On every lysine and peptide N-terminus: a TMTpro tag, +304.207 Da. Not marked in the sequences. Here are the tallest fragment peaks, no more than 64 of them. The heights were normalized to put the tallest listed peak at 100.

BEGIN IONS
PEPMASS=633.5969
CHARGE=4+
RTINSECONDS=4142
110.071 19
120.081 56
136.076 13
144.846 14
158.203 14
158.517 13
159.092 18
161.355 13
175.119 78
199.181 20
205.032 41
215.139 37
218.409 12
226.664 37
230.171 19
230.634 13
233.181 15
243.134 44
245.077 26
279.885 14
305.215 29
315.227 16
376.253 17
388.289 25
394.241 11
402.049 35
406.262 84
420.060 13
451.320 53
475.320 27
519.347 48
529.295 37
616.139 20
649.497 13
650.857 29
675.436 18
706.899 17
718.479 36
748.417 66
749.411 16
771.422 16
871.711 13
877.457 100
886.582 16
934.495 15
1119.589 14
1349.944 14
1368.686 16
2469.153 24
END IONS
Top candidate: TLNDELEIIEGMKFDR
Probability correct: 0.99
PTMs: only the fixed ones | Formula: C99[13C]14H185N23[15N]4O35S | Calculated mass: 2530.3598 Da | Intensity explained: 40% | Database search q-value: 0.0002 | Observed mass: 2530.358 Da
Fragment ions: 877.457 [b5] | 406.262 [b1] | 175.119 [y1] | 748.417 [b4] | 120.081 [Imm-F] | 519.347 [b2] | 529.295 [y6++] | 305.215 [cleaved tag] | 706.899 [y9++] | 771.422 [y10++] | 1119.589 [b7]

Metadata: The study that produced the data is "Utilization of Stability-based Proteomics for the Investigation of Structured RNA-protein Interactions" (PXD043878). Species of origin: Homo sapiens. The sample: strain: LNCaP; material: nuclear lysate. Digestion: trypsin. Data were collected with HCD fragmentation on Orbitrap Exploris 480.